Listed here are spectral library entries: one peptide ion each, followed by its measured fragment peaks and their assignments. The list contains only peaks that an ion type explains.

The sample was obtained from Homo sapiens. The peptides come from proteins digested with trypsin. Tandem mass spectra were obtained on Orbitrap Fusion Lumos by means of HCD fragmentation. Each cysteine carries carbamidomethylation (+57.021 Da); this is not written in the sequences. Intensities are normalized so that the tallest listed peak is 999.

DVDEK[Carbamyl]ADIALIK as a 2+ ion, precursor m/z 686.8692
129.1024 144 y1-H2O
130.0865 95 y1-NH3
147.1130 232 y1
187.1079 999 a2
215.1029 298 b2
260.1971 185 y2
300.1555 81 int. ADI
330.1295 199 b3
371.1927 98 int. ADIA
373.2812 128 y3
416.1782 81 int. DEK[Carbamyl]
444.3186 238 y4
459.1732 68 b4
557.4031 175 y5
672.4305 296 y6
743.4672 698 y7
897.5430 217 y8-NH3
914.5690 79 y8
1141.6125 239 y10-NH3
1158.6443 65 y10
Confidence: good